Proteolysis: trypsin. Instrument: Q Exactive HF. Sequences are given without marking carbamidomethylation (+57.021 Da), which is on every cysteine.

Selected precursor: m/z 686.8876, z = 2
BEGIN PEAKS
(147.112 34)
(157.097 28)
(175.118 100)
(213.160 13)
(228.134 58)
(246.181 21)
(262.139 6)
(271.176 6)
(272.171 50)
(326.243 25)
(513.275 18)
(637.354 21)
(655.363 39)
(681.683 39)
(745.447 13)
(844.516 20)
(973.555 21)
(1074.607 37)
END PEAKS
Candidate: VGAATEVELKEVK (confident, 99%)
PTMs: none
Intensity explained: 46%
Bond coverage: 9 of 12
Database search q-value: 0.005
Ions assigned: 147.11 y1, 246.18 y2, 745.45 y6, 844.52 y7, 973.56 y8, 1074.61 y9, 637.35 y12++, 157.10 b2, 228.13 b3